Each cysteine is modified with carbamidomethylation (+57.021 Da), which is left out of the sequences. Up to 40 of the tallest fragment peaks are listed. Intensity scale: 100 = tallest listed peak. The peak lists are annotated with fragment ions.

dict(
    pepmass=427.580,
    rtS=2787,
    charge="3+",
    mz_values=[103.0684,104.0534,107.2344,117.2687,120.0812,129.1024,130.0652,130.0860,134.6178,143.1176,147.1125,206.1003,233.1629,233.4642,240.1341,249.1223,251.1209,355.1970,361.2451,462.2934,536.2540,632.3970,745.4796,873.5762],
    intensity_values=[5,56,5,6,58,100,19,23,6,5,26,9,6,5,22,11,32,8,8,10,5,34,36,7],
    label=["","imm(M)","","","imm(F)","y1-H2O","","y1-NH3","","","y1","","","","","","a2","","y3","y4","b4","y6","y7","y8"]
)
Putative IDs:
1. MFEKLGITTIK 99%
Molecular formula: C59H101N13O16S | Calculated monoisotopic mass: 1279.7210 Da | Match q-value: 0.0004 | From protein: Glycine amidinotransferase, mitochondrial (GATM, P50440) | Position in protein: 382-392

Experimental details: Sample organism: Homo sapiens. Sample details: run type: fraction series; material: kidney cortex biopsy, pooled; fraction: gel slice 14. Digestion of the proteins employed trypsin. Instrument of acquisition: Q Exactive HF.